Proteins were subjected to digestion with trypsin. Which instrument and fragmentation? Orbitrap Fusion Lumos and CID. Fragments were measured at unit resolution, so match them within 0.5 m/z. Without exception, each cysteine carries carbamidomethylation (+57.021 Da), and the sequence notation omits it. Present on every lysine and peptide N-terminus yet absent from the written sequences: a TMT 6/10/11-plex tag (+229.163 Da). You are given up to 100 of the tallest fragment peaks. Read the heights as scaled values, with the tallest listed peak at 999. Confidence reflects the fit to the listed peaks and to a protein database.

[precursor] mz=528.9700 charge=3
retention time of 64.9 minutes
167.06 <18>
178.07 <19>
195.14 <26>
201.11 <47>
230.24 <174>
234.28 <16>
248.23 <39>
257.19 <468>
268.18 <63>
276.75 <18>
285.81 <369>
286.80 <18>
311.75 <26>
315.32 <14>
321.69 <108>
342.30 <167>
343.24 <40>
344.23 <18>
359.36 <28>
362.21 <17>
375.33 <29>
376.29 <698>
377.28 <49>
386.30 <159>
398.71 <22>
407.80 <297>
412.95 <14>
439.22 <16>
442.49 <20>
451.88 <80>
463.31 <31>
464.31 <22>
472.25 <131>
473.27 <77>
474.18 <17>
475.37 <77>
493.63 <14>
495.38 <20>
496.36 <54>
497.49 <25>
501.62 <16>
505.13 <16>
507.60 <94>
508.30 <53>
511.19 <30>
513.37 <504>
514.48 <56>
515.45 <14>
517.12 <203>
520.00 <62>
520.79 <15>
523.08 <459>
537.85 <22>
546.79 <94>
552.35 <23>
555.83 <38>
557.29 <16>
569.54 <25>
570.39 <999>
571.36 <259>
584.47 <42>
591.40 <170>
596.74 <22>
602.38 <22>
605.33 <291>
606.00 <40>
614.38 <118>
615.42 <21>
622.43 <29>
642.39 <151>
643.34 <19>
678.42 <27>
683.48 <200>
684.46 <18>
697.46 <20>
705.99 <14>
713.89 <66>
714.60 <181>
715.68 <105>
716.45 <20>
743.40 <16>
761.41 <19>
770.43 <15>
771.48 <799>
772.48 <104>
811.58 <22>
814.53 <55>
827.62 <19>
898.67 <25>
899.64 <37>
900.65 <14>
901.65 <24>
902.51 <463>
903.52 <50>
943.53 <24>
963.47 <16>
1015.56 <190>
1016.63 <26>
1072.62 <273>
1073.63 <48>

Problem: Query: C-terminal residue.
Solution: It is lysine (K).

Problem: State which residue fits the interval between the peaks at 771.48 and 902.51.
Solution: Gap of 131.03 observed, consistent with residue mass 131.04 for methionine (M).

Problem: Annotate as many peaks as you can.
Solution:
376.29 → y1 +K
513.37 → y2 +H
257.19 → y2++
570.39 → y3 +G
285.81 → y3++
683.48 → y4 +L
342.30 → y4++
814.53 → y5 +M
407.80 → y5++
943.53 → y6 +E
642.39 → b4
321.69 → b4++
771.48 → b5 +E
386.30 → b5++
902.51 → b6 +M
451.88 → b6++
1015.56 → b7 +L
1072.62 → b8 +G
605.33 → b9++ +H
496.36 → y2-NH3
552.35 → y3-H2O
614.38 → a4
472.25 → b2 or y6++
523.08 → parent-H2O+++
514.48 → y2 M+1
643.34 → b4 M+1
684.46 → y4 M+1
772.48 → b5 M+1
903.52 → b6 M+1
1016.63 → b7 M+1
1073.63 → b8 M+1

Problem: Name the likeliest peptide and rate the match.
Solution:
1) NQVAEMLGHK, probability 99%